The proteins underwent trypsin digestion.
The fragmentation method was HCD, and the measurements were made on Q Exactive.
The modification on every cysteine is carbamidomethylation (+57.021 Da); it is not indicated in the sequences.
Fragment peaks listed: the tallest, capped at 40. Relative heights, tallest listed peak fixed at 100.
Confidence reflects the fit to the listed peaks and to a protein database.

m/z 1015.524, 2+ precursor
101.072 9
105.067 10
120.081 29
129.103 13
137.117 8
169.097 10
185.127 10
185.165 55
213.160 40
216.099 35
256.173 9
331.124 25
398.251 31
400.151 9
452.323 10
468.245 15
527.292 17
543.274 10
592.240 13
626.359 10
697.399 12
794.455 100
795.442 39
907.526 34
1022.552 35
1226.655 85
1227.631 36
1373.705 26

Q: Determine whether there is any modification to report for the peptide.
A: Yes (a heavy SILAC label on K19).

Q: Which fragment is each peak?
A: y2+ (256.173); y4+ (398.251); y5+ (527.292); y6+ (626.359); y7+ (697.399); y8+ (794.455); y9+ (907.526); y10+ (1022.552); y12+ (1226.655); y13+ (1373.705); b2+ (213.160); b5+ (543.274); y1-H2O+ (137.117); a2+ (185.165); int(PA) (169.097); int(SQ) (216.099); int(SQD) (331.124); int(PAVEA) (468.245); imm(Q) (101.072); imm(F) (120.081)

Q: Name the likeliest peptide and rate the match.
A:
1) LVSQDNFGFDLPAVEAATK[+8.0142]: confident, 99%

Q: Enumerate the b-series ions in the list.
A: b2 and b5.

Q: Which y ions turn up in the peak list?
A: y2, y4, y5, y6, y7, y8, y9, y10, y12 and y13.

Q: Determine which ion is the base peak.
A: m/z 794.455 is assigned as y8+, that is, the last 8 residues (PAVEAATK), charge 1+.

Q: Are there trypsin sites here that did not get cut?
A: None were missed.